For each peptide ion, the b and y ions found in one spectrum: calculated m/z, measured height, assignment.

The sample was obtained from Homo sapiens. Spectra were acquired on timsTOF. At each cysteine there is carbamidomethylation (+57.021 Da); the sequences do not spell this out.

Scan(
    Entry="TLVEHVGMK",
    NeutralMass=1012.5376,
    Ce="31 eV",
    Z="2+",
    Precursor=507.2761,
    masses=[912.497,799.413,736.399,700.345,580.309,571.302,443.250,434.243,335.175],
    heights=[25,100,24,36,21,27,24,44,40],
    ion=["y_8","y_7","b_7","y_6","b_5","y_5","b_4","y_4","y_3"]
)

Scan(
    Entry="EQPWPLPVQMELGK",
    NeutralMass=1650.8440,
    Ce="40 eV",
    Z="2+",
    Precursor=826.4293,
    masses=[1394.750,1297.697,1111.618,1014.565,901.481,804.428,705.360,577.301,541.241,355.161,258.108],
    heights=[26,5,37,20,100,37,61,35,31,40,34],
    ion=["y_12","y_11","y_10","y_9","y_8","y_7","y_6","y_5","b_4","b_3","b_2"]
)

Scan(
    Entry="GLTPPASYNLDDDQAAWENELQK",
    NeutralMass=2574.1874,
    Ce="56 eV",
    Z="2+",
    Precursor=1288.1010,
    masses=[1561.677,1017.500,946.463,787.398,624.335,537.303,517.298],
    heights=[100,81,69,93,87,76,56],
    ion=["y_13","y_8","y_7","b_8","b_7","b_6","y_4"]
)

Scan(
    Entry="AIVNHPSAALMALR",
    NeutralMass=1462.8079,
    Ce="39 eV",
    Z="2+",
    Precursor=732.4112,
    masses=[1066.583,929.524,861.458,832.471,745.439,719.383,674.402,603.365,535.299,398.240,359.240],
    heights=[62,57,60,45,80,73,100,40,27,60,82],
    ion=["y_10","y_9","b_9","y_8","y_7","b_7","y_6","y_5","b_5","b_4","y_3"]
)

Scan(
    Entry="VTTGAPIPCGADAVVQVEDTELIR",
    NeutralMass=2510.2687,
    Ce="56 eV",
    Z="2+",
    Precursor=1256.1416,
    masses=[1636.836,1211.573,1201.642,1102.574,1025.508,974.515,746.404,640.366,631.377,527.282,430.230,359.193],
    heights=[28,15,37,29,50,35,28,29,23,53,44,100],
    ion=["b_17","b_13","y_10","y_9","b_11","y_8","y_6","b_7","y_5","b_6","b_5","b_4"]
)

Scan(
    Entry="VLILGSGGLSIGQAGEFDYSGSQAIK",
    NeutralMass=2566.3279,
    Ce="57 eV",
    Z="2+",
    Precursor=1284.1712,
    masses=[1372.638,1301.601,1244.579,1010.624,968.468,853.441,810.508,697.424,640.403,603.346,583.381,546.325,459.293,439.328,326.244],
    heights=[22,21,45,56,45,27,9,32,53,60,32,46,77,100,62],
    ion=["y_13","y_12","y_11","b_11","y_9","y_8","b_9","b_8","b_7","y_6","b_6","y_5","y_4","b_4","b_3"]
)

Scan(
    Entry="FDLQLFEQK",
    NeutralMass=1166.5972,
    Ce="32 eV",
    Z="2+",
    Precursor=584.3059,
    masses=[1020.536,905.509,792.425,764.398,664.366,551.282,504.245,404.214,376.187,275.171,263.103],
    heights=[16,51,43,38,41,83,51,33,43,100,66],
    ion=["y_8","y_7","y_6","b_6","y_5","y_4","b_4","y_3","b_3","y_2","b_2"]
)

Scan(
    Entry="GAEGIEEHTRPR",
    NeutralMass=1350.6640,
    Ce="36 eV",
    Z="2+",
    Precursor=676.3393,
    masses=[795.422,686.299,666.379,557.257,428.214,315.130,272.172],
    heights=[64,80,73,67,52,100,77],
    ion=["y_6","b_7","y_5","b_6","b_5","b_4","y_2"]
)

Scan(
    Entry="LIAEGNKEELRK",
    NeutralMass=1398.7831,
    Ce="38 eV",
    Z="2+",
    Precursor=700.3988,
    masses=[1173.622,1102.585,973.543,916.521,855.457,802.478,674.383,545.341,427.255,416.298],
    heights=[61,65,69,12,72,93,99,28,100,31],
    ion=["y_10","y_9","y_8","y_7","b_8","y_6","y_5","y_4","b_4","y_3"]
)

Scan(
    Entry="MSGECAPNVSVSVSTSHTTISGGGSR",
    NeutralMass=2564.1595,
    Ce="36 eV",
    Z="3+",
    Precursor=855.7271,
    masses=[1433.698,1247.597,1217.567,1174.051,1152.515,1145.540,1132.476,1081.019,1059.518,1001.003,972.486,965.485,946.376,916.401,859.937,847.307,835.427,810.403,766.887,734.379,733.264,717.353,673.837,636.212,633.331,624.302,580.786,565.174,520.247,433.215,405.144],
    heights=[5,16,33,40,23,45,27,34,49,82,30,100,28,24,18,41,45,36,55,18,44,50,39,58,32,38,52,82,41,33,49],
    ion=["y_15","y_13","y_25 2+","y_24 2+","b_24 2+","y_23 2+","b_11","y_22 2+","y_11","y_21 2+","y_10","y_20 2+","b_9","b_18 2+","y_18 2+","b_8","y_9","y_17 2+","y_16 2+","y_8","b_7","y_15 2+","y_14 2+","b_6","y_7","y_13 2+","y_12 2+","b_5","y_6","y_5","b_4"]
)

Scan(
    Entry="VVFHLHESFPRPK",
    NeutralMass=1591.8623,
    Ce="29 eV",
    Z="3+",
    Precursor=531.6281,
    masses=[1110.605,997.521,860.462,747.404,731.420,697.870,644.388,624.336,596.355,555.806,548.782,499.264,497.319,483.271],
    heights=[46,42,39,56,49,62,44,100,43,45,75,44,65,65],
    ion=["y_9","y_8","y_7","y_12 2+","y_6","y_11 2+","y_5","y_10 2+","b_5","y_9 2+","b_9 2+","y_8 2+","y_4","b_4"]
)

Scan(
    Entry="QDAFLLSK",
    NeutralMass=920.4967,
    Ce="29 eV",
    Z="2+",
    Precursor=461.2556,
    masses=[793.445,678.419,607.381,462.198,460.313,347.229,315.130,234.145],
    heights=[10,98,42,34,70,86,100,12],
    ion=["y_7","y_6","y_5","b_4","y_4","y_3","b_3","y_2"]
)

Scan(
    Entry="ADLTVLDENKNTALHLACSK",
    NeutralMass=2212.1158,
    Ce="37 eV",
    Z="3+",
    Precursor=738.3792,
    masses=[1498.775,1014.033,1000.524,957.491,906.967,899.477,857.433,857.425,800.891,743.378,715.356,678.856,621.835,613.356,578.297,500.271,465.213,414.723,401.203,394.175,358.181,300.155,234.145],
    heights=[6,43,17,42,51,6,45,96,53,53,36,100,59,38,55,32,39,39,61,48,61,51,27],
    ion=["b_14","y_18 2+","y_9","y_17 2+","y_16 2+","y_8","y_15 2+","b_8","y_14 2+","y_13 2+","y_6","y_12 2+","y_11 2+","b_6","y_5","b_5","y_4","y_7 2+","b_4","y_3","y_6 2+","b_3","y_2"]
)